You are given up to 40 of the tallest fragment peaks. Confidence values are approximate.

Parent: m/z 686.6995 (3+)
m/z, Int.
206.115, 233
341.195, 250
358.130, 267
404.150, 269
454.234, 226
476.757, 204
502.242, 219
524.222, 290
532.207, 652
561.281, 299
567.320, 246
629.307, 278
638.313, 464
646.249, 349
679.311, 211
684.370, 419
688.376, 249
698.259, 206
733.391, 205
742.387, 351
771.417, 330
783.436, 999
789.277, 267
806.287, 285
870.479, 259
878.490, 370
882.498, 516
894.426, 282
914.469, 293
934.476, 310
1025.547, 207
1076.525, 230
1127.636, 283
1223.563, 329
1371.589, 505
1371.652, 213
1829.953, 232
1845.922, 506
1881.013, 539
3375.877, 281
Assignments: y_6+ = 771.417, y_7+ +Y = 934.476, y_16+ = 1845.922, b_7+ = 742.387, b_10+ +PVS = 1025.547, y_7-CH4SO+ = 870.479, y_16-H2O++ = 914.469
Sequence: IVGSTHFPVSVYVM[Oxidation]LHQK (90%)
Modified residues: oxidation on M14
Molecular formula: C95H148N24O25S
Monoisotopic mass: 2057.0768 Da
Precursor mass error: -0.1 ppm
Explained intensity: 17%
Cleavages seen: 5 of 17
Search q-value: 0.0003
Observed mass: 2057.077 Da
Order taken from the database: I1-V2, G3-F7, P8-S10, V13-K18

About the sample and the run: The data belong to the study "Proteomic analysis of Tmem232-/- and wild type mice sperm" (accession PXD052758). Derived from Mus musculus. The sample: material: sperm from caudal epididymis; time: 8 weeks old; multiplexed genotypes: Tmem232 knockout and wild type. Digest: trypsin. The instrument in this experiment was timsTOF Pro. These are deconvoluted peaks, so an ion of higher charge, the precursor included, can appear at its 1+ m/z.